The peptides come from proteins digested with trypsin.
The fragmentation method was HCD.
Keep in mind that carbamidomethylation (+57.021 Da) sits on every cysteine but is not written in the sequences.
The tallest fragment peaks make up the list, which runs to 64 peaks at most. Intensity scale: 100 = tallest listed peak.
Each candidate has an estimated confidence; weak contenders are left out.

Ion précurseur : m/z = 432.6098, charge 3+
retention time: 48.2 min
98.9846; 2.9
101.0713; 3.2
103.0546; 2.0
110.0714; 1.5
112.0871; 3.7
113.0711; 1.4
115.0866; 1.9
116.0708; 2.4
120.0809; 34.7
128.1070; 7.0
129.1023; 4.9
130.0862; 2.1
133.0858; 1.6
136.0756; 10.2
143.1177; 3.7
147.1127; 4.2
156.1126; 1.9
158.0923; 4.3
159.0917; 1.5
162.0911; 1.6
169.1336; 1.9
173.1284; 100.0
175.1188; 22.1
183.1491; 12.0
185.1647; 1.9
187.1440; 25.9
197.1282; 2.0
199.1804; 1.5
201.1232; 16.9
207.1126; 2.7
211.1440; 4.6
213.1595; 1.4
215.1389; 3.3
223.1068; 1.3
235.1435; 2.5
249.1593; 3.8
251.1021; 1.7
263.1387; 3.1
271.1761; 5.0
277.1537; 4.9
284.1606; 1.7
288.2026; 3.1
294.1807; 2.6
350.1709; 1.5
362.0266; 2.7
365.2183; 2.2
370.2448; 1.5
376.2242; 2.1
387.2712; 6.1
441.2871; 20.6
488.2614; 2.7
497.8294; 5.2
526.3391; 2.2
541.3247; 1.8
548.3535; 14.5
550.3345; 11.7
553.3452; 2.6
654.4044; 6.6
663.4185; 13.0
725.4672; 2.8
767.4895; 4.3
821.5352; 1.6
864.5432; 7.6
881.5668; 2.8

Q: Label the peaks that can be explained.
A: 175.1188: y1 +R | 288.2026: y2 +L | 881.5668: y7 | 441.2871: y7^2 | 497.8294: y8^2 +L | 548.3535: y9^2 +T | 201.1232: b2 +SL | 158.0923: y1-NH3 | 271.1761: y2-NH3 | 541.3247: y4-NH3 | 654.4044: y5-NH3 | 767.4895: y6-NH3 | 864.5432: y7-NH3 | 284.1606: b3-H2O | 173.1284: a2 | 183.1491: internal-LP-CO | 187.1440: internal-LT-CO | 197.1282: internal-LT-H2O | 211.1440: internal-LP | 215.1389: internal-LT | 112.0871: immonium R-NH3

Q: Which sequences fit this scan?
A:
- SLTLPILRNLR: 99%

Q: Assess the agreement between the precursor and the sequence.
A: Compared with the calculated m/z (432.6101), the error amounts to -0.7 ppm.